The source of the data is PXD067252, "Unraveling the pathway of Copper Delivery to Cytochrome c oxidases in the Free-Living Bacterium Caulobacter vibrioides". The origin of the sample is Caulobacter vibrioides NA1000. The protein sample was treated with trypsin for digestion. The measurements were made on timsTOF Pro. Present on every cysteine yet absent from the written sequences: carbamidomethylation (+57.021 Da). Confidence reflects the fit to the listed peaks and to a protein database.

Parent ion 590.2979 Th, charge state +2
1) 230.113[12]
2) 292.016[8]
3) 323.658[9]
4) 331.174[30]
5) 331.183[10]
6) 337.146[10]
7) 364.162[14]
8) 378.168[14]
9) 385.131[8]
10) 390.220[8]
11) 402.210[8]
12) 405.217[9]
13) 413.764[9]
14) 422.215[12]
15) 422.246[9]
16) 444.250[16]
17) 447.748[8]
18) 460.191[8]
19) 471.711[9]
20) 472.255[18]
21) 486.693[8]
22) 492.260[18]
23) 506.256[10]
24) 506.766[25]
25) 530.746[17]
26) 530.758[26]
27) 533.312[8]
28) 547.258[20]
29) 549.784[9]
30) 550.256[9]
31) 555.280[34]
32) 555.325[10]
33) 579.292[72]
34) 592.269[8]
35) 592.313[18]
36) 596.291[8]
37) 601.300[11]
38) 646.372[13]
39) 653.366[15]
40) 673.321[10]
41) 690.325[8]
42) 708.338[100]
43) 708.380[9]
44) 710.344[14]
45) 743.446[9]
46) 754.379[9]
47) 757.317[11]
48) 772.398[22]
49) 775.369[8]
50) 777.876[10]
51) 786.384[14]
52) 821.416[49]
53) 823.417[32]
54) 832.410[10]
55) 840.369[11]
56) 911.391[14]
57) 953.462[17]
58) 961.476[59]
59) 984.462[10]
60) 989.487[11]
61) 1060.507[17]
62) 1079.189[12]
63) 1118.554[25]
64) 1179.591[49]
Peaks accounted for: 492.26 (y4), 579.29 (y5), 708.34 (y6), 821.42 (y7), 961.48 (y9), 472.26 (b5), 601.30 (b6), 690.33 (y6-H2O), 402.21 (y7-H2O++), 1179.59 (parent)
Putative peptide: AFS(-18.01)AIESVSMR
Assignment confidence: probable, 90%
Lower-ranked matches: none
PTMs: dehydration on S3; Chemical formula: C51H82N14O16S; Mass error: +5.0 ppm; Matched intensity: 35%; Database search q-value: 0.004; Residues whose order the peaks leave open: A1-F2, S3-A4, V8-R11